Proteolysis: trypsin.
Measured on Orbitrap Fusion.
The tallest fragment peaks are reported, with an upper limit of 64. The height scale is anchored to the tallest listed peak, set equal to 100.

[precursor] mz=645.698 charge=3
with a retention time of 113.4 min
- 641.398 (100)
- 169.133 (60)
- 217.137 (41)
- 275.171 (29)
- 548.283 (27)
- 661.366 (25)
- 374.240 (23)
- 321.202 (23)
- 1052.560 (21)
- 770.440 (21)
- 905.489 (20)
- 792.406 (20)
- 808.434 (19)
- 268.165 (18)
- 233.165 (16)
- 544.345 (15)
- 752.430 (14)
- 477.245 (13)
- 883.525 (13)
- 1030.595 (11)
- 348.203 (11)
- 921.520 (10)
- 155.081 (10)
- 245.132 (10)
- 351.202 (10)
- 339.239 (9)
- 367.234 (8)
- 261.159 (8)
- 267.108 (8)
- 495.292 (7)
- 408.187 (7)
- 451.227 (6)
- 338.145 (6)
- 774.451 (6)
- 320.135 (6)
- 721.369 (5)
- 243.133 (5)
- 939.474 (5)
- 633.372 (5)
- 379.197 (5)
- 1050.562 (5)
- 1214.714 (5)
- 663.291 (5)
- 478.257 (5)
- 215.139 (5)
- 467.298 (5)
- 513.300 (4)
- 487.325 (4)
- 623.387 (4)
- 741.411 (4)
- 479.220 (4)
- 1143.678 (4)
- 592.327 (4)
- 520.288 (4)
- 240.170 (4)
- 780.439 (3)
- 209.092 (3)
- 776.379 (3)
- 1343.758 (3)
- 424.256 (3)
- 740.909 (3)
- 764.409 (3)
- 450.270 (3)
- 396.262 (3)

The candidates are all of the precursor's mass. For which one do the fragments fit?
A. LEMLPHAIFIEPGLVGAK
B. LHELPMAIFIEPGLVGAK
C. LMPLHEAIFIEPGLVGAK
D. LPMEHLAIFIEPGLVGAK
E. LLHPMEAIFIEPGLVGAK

Choice C (LMPLHEAIFIEPGLVGAK).

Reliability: 0.99
Assigned peaks:
275.17 y3
374.24 y4
487.33 y5
544.35 y6
641.40 y7
321.20 y7^2
770.44 y8
883.53 y9
1030.60 y10
1143.68 y11
1214.71 y12
1343.76 y13
740.91 y14^2
245.13 b2
592.33 b5
721.37 b6
792.41 b7
905.49 b8
1052.56 b9
752.43 y8-18
217.14 a2
764.41 a7
155.08 int(PG)
215.14 int(IE-28)
233.17 int(IF-28)
243.13 int(IE)
261.16 int(IF)
267.11 int(HE)
268.17 int(PGL)
320.14 int(HEA-18)
338.15 int(HEA)
348.20 int(PLH)
367.23 int(PGLV)
424.26 int(PGLVG)
451.23 int(LHEA)
477.25 int(PLHE)
495.29 int(PGLVGA)
548.28 int(PLHEA)
661.37 int(PLHEAI)
741.41 y14^2 M+1